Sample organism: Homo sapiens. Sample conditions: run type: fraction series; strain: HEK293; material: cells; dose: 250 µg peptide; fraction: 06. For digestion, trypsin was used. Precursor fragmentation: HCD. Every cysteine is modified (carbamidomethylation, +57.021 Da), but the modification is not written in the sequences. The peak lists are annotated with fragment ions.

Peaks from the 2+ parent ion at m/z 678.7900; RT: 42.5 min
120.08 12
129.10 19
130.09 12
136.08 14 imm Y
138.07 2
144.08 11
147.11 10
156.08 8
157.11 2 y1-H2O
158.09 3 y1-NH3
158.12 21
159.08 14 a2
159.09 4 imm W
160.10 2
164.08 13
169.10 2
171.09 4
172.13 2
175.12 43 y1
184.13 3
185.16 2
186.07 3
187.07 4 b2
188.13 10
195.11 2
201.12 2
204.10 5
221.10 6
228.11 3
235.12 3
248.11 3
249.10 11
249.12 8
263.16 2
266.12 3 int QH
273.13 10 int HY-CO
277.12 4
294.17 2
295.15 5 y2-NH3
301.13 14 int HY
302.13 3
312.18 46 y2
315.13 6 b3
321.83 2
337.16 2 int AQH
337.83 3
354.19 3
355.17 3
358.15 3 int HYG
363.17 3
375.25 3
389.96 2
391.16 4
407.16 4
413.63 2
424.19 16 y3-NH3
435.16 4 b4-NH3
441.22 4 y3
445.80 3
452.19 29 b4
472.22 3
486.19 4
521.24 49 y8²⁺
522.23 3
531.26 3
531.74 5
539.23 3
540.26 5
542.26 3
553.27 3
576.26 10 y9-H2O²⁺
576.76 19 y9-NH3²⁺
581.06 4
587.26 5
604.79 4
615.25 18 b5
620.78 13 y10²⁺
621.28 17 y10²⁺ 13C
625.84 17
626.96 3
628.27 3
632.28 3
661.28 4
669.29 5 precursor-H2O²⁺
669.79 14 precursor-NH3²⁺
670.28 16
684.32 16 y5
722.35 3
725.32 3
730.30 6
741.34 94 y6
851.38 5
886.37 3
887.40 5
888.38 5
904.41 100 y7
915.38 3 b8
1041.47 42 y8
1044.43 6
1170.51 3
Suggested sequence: DAQHYGGWEHR selected as M+1 (90%)
Modified residues: none; Intensity explained: 64%; Protein match: Neutral alpha-glucosidase AB (GANAB, Q14697); Residues the ladder does not order: G7-W8